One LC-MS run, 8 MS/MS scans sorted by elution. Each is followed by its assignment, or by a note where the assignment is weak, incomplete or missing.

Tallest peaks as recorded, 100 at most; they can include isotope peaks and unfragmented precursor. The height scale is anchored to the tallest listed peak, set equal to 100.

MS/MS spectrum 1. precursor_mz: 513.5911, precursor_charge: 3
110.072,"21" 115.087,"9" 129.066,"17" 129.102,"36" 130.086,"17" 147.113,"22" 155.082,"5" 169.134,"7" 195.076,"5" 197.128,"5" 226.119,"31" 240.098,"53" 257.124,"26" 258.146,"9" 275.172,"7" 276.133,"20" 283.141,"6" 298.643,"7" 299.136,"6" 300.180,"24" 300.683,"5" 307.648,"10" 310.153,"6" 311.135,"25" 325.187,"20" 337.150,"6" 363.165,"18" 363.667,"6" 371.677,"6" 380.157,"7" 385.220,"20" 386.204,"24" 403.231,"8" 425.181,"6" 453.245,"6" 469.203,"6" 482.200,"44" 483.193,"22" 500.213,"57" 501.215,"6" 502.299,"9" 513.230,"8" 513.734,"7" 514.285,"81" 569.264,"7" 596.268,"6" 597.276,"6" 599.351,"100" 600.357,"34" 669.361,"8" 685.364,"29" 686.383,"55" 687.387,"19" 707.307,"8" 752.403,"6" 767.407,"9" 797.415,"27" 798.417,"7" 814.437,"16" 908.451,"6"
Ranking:
1) QQAN[Deamidated]GPQQSPVQQK - probable, 90%
Elemental formula: C63H103N21O24
Precursor mass error: +1.9 ppm
Source protein: FK506-binding protein (NEZAVI_LOCUS6572, A0A9P0MEG7)
Stretches of unproven order: A3-G5, P6-Q7
Assignments: y1-H2O = 129.102, y1-NH3 = 130.086, y1 = 147.113, internal GP = 155.082, internal PV-CO = 169.134, internal PV = 197.128, internal PQ = 226.119, b2-NH3 = 240.098, b2 = 257.124, y2-NH3 = 258.146, y2 = 275.172, internal GPQ = 283.141, y5(2+) = 300.180, y5(2+) M+1 = 300.683, b3-H2O = 310.153, b3-NH3 = 311.135, internal PVQ = 325.187, y3-H2O = 385.220, y3-NH3 = 386.204, y3 = 403.231, b4-H2O = 425.181, internal PVQQ = 453.245, b5-H2O = 482.200, b5 = 500.213, b5 M+1 = 501.215, y4 = 502.299, y5 = 599.351, y5 M+1 = 600.357, y6-NH3 = 669.361, y6 = 686.383, y6 M+1 = 687.387, b7-H2O = 707.307, y7-NH3 = 797.415, y7-NH3 M+1 = 798.417, y7 = 814.437

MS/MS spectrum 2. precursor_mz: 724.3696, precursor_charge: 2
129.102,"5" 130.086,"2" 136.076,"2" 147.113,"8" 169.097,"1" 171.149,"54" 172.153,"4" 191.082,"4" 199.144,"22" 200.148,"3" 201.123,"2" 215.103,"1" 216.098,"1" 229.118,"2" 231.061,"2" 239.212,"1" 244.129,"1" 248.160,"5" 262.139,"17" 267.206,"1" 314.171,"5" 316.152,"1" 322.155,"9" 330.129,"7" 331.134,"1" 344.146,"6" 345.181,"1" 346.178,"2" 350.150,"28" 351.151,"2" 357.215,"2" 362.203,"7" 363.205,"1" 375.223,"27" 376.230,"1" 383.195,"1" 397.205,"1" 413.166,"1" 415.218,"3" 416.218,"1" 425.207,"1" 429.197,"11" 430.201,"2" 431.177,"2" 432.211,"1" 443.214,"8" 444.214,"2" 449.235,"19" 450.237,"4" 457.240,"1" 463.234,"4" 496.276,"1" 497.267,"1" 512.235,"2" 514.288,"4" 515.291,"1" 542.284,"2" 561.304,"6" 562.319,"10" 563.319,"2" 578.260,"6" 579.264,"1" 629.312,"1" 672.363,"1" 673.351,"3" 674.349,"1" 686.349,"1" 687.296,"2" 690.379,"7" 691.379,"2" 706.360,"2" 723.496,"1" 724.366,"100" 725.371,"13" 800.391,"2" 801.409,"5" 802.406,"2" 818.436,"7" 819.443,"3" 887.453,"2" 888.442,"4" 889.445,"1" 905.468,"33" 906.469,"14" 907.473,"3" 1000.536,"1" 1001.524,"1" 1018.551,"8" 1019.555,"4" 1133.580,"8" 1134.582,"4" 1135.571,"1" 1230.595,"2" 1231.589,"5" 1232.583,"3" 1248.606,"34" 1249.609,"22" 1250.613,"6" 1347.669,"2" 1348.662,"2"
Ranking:
1) VVDDLSQQLSNTK with an M+1 precursor - probable, 90%
Elemental formula: C60H103N17O24
Source protein: Microtubule-associated protein RP/EB family member 1 (NEZAVI_LOCUS4175, A0A9P0E9W8)
Stretches of unproven order: none
Assignments: y1-H2O = 129.102, y1-NH3 = 130.086, y1 = 147.113, a2 = 171.149, a2 M+1 = 172.153, b2 = 199.144, b2 M+1 = 200.148, internal LS = 201.123, internal VD = 215.103, internal SQ = 216.098, internal DL = 229.118, internal DD = 231.061, y2 = 248.160, b3 = 314.171, internal DLS = 316.152, internal VDD = 330.129, internal VDD M+1 = 331.134, internal DDL = 344.146, y3-NH3 = 345.181, y3 = 362.203, y3 M+1 = 363.205, b4 = 429.197, b4 M+1 = 430.201, internal DDLS = 431.177, y4-NH3 = 432.211, internal VDDL = 443.214, internal VDDL M+1 = 444.214, y4 = 449.235, y4 M+1 = 450.237, internal LSQQ = 457.240, a5 = 514.288, a5 M+1 = 515.291, b5 = 542.284, y5 = 562.319, y5 M+1 = 563.319, b6 = 629.312, y6-H2O = 672.363, y6-NH3 = 673.351, y6-NH3 M+1 = 674.349, y6 = 690.379, y6 M+1 = 691.379, y7-NH3 = 801.409, y7-NH3 M+1 = 802.406, y7 = 818.436, y7 M+1 = 819.443, y8-H2O = 887.453, y8-NH3 = 888.442, y8-NH3 M+1 = 889.445, y8 = 905.468, y8 M+1 = 906.469, y8 M+2 = 907.473, y9-H2O = 1000.536, y9-NH3 = 1001.524, y9 = 1018.551, y9 M+1 = 1019.555, y10 = 1133.580, y10 M+1 = 1134.582, y11-H2O = 1230.595, y11-NH3 = 1231.589, y11-NH3 M+1 = 1232.583, y11 = 1248.606, y11 M+1 = 1249.609, y11 M+2 = 1250.613, y12 = 1347.669, y12 M+1 = 1348.662

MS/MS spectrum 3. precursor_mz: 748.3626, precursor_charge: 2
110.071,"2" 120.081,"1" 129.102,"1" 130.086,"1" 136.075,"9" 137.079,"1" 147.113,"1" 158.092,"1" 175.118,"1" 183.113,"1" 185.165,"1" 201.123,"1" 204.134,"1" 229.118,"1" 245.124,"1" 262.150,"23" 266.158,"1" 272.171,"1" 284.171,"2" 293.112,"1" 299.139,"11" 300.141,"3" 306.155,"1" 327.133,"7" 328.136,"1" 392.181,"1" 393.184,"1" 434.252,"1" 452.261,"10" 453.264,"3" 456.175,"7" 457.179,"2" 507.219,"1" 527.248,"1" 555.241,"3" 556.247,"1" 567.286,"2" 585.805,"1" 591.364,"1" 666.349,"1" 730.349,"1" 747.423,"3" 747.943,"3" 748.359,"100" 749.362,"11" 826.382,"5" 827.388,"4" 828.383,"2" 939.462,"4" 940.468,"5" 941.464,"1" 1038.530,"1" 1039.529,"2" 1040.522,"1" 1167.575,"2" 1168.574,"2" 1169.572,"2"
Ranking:
1) YYEVIC[Carbamidomethyl]VDPAHK with an M+2 precursor - secure, 99%
Elemental formula: C68H100N16O20S
Source protein: Ribosomal protein L15 (NEZAVI_LOCUS14548, A0A9P0MW88)
Stretches of unproven order: P9-A10
Assignments: imm(H) = 110.071, y1-H2O = 129.102, y1-NH3 = 130.086, imm(Y) = 136.075, imm(Y) M+1 = 137.079, y1 = 147.113, internal EV-CO = 201.123, internal EV = 229.118, y2-H2O = 266.158, y2 = 284.171, internal YE = 293.112, a2 = 299.139, a2 M+1 = 300.141, internal PAH = 306.155, b2 = 327.133, b2 M+1 = 328.136, internal YEV = 392.181, internal YEV M+1 = 393.184, y4 = 452.261, y4 M+1 = 453.264, b3 = 456.175, b3 M+1 = 457.179, a4 = 527.248, b4 = 555.241, b4 M+1 = 556.247, y5 = 567.286, y6 = 666.349, y7 = 826.382, y7 M+1 = 827.388, y8 = 939.462, y8 M+1 = 940.468, y8 M+2 = 941.464, y9 = 1038.530, y9 M+1 = 1039.529, y10 = 1167.575, y10 M+1 = 1168.574, y10 M+2 = 1169.572

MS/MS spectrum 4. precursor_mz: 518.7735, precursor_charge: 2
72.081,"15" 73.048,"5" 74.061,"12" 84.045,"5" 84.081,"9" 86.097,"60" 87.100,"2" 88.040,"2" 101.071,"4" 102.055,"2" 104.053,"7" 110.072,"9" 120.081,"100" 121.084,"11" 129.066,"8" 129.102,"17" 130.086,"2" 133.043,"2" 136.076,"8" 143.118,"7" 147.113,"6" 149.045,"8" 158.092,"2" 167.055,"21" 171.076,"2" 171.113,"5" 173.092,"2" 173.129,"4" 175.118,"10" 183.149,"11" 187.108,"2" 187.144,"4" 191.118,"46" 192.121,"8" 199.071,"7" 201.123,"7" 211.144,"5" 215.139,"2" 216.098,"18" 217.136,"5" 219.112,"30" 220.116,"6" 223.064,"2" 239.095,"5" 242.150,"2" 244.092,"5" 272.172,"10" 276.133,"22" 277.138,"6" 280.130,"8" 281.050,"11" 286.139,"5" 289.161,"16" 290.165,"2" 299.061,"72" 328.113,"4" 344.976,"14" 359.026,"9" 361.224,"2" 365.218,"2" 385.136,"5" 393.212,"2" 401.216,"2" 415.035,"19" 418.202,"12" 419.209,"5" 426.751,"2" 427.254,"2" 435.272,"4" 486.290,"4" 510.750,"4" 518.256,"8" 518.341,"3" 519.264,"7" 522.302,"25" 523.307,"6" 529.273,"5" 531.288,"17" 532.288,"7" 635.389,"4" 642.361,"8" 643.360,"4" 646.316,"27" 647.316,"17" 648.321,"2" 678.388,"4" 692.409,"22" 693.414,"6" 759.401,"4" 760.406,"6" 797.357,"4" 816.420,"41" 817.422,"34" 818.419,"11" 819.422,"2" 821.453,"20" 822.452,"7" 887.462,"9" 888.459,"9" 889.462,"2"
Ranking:
1) FAGLDLEGGR with an M+2 precursor - probable, 90%
Elemental formula: C45H71N13O15
Source protein: RNA helicase (NEZAVI_LOCUS8454, A0A9P0HBF6)
Stretches of unproven order: none
Assignments: imm(E-H2O) = 84.045, imm(L/I) = 86.097, imm(L/I) M+1 = 87.100, imm(D) = 88.040, internal AG-CO = 101.071, imm(E) = 102.055, imm(F) = 120.081, imm(F) M+1 = 121.084, internal AG = 129.066, internal GL-CO = 143.118, y1-NH3 = 158.092, internal GL = 171.113, y1 = 175.118, a2 = 191.118, a2 M+1 = 192.121, b2 = 219.112, b2 M+1 = 220.116, internal AGL = 242.150, internal EGG = 244.092, b3 = 276.133, b3 M+1 = 277.138, internal GLD = 286.139, y3 = 289.161, y3 M+1 = 290.165, y4 = 418.202, y4 M+1 = 419.209, y5 = 531.288, y5 M+1 = 532.288, y6 = 646.316, y6 M+1 = 647.316, y6 M+2 = 648.321, y7 = 759.401, y7 M+1 = 760.406, y8 = 816.420, y8 M+1 = 817.422, y8 M+2 = 818.419, y8 M+3 = 819.422, y9 = 887.462, y9 M+1 = 888.459, y9 M+2 = 889.462

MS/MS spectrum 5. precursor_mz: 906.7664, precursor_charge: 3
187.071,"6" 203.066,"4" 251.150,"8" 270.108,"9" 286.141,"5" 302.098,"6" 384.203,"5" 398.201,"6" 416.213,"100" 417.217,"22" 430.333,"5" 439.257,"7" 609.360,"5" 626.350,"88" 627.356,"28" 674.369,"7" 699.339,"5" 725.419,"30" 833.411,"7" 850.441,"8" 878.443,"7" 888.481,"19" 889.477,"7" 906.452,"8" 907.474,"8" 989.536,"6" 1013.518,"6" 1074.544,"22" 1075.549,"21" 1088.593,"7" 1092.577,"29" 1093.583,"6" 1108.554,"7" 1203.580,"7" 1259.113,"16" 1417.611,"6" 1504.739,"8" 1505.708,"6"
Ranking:
1) DSN[Deamidated]GETLFVHISDVEGEYVPLPGDK - probable, 85%
2) DSNGETLFVHISDVEGEYVPLPGDK with an M+1 precursor - outside chance, 5%
Elemental formula: C120H180N28O44
Precursor mass error: +2.4 ppm
Source protein: CSD domain-containing protein (NEZAVI_LOCUS8740, A0A9P0HCF3)
Stretches of unproven order: D1-S2, N3-V14, G16-E17, P20-L21, P22-K25
Assignments, taking the likeliest candidate: internal GE = 187.071, b2 = 203.066, internal HI = 251.150, internal PGD = 270.108, internal VEG = 286.141, internal N[Deamidated]GE = 302.098, internal FVH = 384.203, y4-H2O = 398.201, y4 = 416.213, y4 M+1 = 417.217, y6 = 626.350, y6 M+1 = 627.356, y7 = 725.419, y8 = 888.481, y8 M+1 = 889.477, y10 = 1074.544, y10 M+1 = 1075.549, y11 = 1203.580

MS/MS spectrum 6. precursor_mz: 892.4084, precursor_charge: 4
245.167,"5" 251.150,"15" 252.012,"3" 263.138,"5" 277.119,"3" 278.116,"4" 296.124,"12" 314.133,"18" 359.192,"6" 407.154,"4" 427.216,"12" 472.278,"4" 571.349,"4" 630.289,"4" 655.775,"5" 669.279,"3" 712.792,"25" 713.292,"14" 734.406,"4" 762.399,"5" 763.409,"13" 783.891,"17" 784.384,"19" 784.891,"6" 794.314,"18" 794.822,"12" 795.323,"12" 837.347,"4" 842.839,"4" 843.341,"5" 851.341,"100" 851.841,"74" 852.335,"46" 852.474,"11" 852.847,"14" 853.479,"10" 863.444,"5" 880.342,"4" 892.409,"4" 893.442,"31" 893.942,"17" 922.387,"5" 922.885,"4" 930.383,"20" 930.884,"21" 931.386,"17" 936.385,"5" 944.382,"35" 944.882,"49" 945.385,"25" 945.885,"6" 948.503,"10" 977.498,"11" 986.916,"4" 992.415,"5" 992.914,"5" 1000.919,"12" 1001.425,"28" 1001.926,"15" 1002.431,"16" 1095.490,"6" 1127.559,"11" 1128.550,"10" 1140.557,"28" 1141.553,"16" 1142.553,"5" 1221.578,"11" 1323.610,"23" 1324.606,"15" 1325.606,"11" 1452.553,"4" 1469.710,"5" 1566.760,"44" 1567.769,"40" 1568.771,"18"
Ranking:
1) HIEMGTSSHN[Deamidated]DVDYNWLPSEIYNEYVLDPK - favoured, 75%
Assignments: b2 = 251.150, internal YV = 263.138, internal PSE-H2O = 296.124, internal PSE = 314.133, y3 = 359.192, internal YNE = 407.154, internal LPSE = 427.216, y4 = 472.278, y5 = 571.349, b13(2+) = 712.792, b13(2+) M+1 = 713.292, y6 = 734.406, y13(2+) = 783.891, b14(2+) = 794.314, b14(2+) M+1 = 794.822, b14(2+) M+2 = 795.323, b15-NH3(2+) = 842.839, b15-NH3(2+) M+1 = 843.341, b15(2+) = 851.341, b15(2+) M+1 = 851.841, y7 = 863.444, p(4+) = 892.409, b16(2+) = 944.382, b16(2+) M+1 = 944.882, b16(2+) M+2 = 945.385, b16(2+) M+3 = 945.885, y8 = 977.498, b17-NH3(2+) = 992.415, b17-NH3(2+) M+1 = 992.914, b17(2+) = 1000.919, b17(2+) M+1 = 1001.425, b17(2+) M+2 = 1001.926, b17(2+) M+3 = 1002.431, y9 = 1140.557, y9 M+1 = 1141.553, y9 M+2 = 1142.553, y12 = 1469.710, y13 = 1566.760, y13 M+1 = 1567.769, y13 M+2 = 1568.771

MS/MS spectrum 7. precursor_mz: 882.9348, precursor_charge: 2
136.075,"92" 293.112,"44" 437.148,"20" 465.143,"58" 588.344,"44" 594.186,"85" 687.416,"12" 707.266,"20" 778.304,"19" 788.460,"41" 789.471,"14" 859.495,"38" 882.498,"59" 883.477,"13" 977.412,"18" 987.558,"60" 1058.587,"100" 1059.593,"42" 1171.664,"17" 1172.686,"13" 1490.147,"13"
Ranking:
1) C[Pyro-carbamidomethyl]SAYEIAQATVTALQR - favoured, 70%
Assignments: imm(Y) = 136.075, internal YE = 293.112, a4 = 437.148, b4 = 465.143, y5 = 588.344, b5 = 594.186, y6 = 687.416, b6 = 707.266, b7 = 778.304, y7 = 788.460, y7 M+1 = 789.471, y8 = 859.495, b9 = 977.412, y9 = 987.558, y10 = 1058.587, y10 M+1 = 1059.593, y11 = 1171.664

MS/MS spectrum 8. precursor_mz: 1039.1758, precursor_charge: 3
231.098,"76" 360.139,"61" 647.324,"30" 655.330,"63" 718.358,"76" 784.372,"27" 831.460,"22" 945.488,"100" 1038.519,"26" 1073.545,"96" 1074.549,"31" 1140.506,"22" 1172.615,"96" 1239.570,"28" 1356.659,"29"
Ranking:
1) TEEPVVETN[Deamidated]GTVVETEEVVQNIAEEELK - probable, 90%
Elemental formula: C132H215N31O55
Precursor mass error: +2.4 ppm
Source protein: Hyaluronan/mRNA-binding protein domain-containing protein (NEZAVI_LOCUS3838, A0A9P0E978)
Stretches of unproven order: T1-E2, P4-V6, T8-V13, E14-V18, N21-I22, E24-K28
Assignments: b2 = 231.098, b3 = 360.139, y5 = 647.324, b6 = 655.330, y6 = 718.358, b7 = 784.372, y8 = 945.488, y9 = 1073.545, y9 M+1 = 1074.549, b11-H2O = 1140.506, y10 = 1172.615, b12-H2O = 1239.570, b13 = 1356.659

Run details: The sample material stems from Nezara viridula. The sample: material: salivary glands; sex and stage: mature female; extract: soluble protein extract, trypsin digest. Protease used: trypsin. The mass spectrometer used for acquisition was Q Exactive Plus.